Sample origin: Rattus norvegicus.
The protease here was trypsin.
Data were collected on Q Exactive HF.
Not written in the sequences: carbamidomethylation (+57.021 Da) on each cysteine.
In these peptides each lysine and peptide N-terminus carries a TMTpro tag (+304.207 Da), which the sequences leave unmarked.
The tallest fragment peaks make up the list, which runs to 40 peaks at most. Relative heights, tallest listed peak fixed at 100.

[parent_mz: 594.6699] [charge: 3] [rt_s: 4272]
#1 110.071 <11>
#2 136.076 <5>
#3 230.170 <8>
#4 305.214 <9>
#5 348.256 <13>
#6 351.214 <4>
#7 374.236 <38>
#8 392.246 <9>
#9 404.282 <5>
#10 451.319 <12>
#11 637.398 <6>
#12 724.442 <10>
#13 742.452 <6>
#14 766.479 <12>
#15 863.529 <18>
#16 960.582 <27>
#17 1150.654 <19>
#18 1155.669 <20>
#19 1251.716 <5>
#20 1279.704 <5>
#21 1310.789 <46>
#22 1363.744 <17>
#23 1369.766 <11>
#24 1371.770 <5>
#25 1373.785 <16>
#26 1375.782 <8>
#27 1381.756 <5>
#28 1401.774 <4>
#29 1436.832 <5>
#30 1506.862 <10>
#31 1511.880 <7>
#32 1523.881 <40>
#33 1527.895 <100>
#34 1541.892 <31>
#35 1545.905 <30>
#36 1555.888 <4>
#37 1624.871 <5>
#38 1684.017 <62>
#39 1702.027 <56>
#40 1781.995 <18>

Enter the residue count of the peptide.
Number of residues: 10.

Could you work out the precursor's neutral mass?
Neutral mass = 3 × (m/z − 1.00728) = 1780.988 Da.

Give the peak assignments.
451.319 is y1, 766.479 is y4, 863.529 is y5, 960.582 is y6, 1310.789 is y9, 724.442 is b4-H3PO4, 1781.995 is p, 305.214 is cleaved tag

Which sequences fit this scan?
  S(ph)PPRPPPAFK	0.99

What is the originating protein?
Reticulon-4 (Rtn4, Q9JK11), residues 16 to 25.

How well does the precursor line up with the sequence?
The m/z calculates to 594.6702, so the error is -0.4 ppm.